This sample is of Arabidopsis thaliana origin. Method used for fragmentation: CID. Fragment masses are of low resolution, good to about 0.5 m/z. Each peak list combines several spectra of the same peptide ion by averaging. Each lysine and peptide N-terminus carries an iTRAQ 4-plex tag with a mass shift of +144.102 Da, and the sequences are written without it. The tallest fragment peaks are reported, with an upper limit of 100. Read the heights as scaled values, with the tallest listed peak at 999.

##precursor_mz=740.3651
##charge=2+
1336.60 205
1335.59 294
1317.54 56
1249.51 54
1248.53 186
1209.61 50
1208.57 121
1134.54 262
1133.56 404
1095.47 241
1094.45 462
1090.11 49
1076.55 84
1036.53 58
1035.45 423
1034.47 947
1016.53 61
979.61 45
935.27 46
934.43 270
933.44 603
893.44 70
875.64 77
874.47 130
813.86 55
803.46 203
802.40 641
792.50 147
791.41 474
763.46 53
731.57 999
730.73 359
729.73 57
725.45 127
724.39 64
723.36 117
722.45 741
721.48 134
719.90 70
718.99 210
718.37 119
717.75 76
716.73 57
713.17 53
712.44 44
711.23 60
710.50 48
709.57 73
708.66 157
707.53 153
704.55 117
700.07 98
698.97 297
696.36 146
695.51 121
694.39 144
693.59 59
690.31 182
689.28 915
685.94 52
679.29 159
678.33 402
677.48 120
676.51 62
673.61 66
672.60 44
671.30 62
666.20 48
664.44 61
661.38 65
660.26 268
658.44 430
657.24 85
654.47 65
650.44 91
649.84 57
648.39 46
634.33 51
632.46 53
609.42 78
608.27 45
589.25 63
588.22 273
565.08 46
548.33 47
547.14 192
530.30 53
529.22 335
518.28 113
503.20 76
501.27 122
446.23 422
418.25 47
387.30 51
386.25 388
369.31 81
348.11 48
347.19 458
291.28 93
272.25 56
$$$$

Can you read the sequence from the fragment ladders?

The precursor is at m/z 740.3651, its charge is 2+, and its neutral mass is 1478.716 Da.

y series, read from the C-terminus, starting from water plus a proton (19.018):
y2 272.25: +253.23 = maybe P + R; order not shown
y3 386.25: +114.00 = N
y4 501.27: +115.02 = D
y5 588.22: +86.95 = S
y6 689.28: +101.06 = T
y7 802.40: +113.12 = L/I
y8 933.44: +131.04 = M
y9 1034.47: +101.03 = T
y10 1133.56: +99.09 = V
y11 1248.53: +114.97 = D
Interval from the last y ion to the full peptide (MH+): 231.19 = S with the terminal +144.10

b fragments, read from the N-terminus, starting with one proton (1.007):
b2 347.19: +346.18 = maybe A + M, or C + V, or D + S, or T + T, after taking off the terminal +144.10; order not shown
b3 446.23: +99.04 = V
b4 547.14: +100.91 = T
b5 678.33: +131.19 = M
b6 791.41: +113.08 = L/I
b8 979.61: +188.20 = maybe G + M, or S + T; order not shown
b9 1094.45: +114.84 = D
b10 1208.57: +114.12 = N
Remaining mass between the last b ion and MH+ - H2O: 253.14 = maybe P + R; order not shown

What the steps support is SDVTMLTSDN<253.23>; they leave the rest open. Leu and Ile weigh the same, so both are written L.

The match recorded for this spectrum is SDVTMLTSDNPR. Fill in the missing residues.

253.23 = PR (calculated 253.154)
Total: 1478.716 Da calculated, 1478.716 Da from the precursor.

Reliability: 0.99
Annotated peaks: 731.57 is prec-H2O++, 1034.47 is y9, 689.28 is y6, 802.40 is y7, 933.44 is y8, 791.41 is b6, 1094.45 is b9, 347.19 is b2, 1035.45 is y9 13C, 446.23 is b3, 1133.56 is y10, 678.33 is b5, 386.25 is y3, 529.22 is b4-H2O, 588.22 is y5, 934.43 is y8 13C, 660.26 is b5-H2O, 1134.54 is y10 13C, 1095.47 is b9 13C, 803.46 is y7 13C, 547.14 is b4, 1248.53 is y11, 690.31 is y6 13C, 679.29 is b5 13C, 792.50 is b6 13C, 874.47 is b7-H2O, 501.27 is y4, 1208.57 is b10, 1076.55 is b9-H2O, 875.64 is b7-H2O 13C, 661.38 is b5-H2O 13C, 589.25 is y5 13C, 671.30 is y6-H2O, 1016.53 is y9-H2O, 272.25 is y2, 1249.51 is y11 13C, 387.30 is y3 13C, 1209.61 is b10 13C, 418.25 is a3, 548.33 is b4 13C, 979.61 is b8